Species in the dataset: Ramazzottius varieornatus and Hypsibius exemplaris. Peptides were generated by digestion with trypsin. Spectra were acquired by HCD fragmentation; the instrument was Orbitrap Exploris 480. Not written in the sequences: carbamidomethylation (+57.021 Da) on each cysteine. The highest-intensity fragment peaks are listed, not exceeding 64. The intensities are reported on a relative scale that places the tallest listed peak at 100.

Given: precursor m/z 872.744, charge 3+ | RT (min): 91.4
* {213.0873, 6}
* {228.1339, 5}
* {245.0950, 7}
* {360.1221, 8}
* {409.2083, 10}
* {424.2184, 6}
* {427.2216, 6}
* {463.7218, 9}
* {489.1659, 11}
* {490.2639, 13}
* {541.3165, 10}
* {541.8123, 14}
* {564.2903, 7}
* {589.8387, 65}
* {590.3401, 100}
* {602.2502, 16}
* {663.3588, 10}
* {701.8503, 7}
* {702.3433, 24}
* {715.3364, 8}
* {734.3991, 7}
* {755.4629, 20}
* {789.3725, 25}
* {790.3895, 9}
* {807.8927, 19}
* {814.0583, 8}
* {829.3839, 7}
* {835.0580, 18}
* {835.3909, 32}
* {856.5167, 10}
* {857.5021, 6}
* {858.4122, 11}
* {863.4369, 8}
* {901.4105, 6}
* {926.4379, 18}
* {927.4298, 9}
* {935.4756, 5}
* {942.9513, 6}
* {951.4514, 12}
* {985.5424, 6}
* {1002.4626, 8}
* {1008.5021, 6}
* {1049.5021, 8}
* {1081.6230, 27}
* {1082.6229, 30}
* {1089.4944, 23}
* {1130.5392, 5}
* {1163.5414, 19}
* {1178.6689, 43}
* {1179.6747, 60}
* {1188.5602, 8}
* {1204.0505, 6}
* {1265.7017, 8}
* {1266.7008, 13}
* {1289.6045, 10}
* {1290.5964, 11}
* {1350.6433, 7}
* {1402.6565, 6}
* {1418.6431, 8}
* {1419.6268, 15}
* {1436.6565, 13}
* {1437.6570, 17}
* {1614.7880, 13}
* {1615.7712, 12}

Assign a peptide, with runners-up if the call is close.
- IPM[Oxidation]DEIWTPDLTVYHSPDSQQK	0.90

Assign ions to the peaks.
- y21(3+) M+1, 835.3909
- y7, 789.3725
- y6, 702.3433
- y9, 1089.4944
- y14(2+), 807.8927
- y21(3+), 835.0580
- y8, 926.4379
- b5, 602.2502
- y4, 490.2639
- y14, 1614.7880
- y16(2+), 951.4514
- internal PM[Oxidation]DE, 489.1659
- y15(2+), 858.4122
- y11, 1289.6045
- b4-CH4SO, 409.2083
- y8(2+), 463.7218
- internal PM[Oxidation]D, 360.1221
- b6, 715.3364
- y10, 1188.5602
- b8, 1002.4626
- y12(2+), 701.8503
- b7, 901.4105
- internal TPDL, 427.2216
- y16-NH3(2+), 942.9513
Probable second peptide in the scan: VQQAHVAEADNWSPPQTPALWIR [z=3] - b2 228.1339, b5 564.2903, b6 663.3588, b7 734.3991, b8 863.4369, b10 1049.5021, y9 1081.6230, b11 1163.5414, y10 1178.6689, y11 1265.7017, b13 1436.6565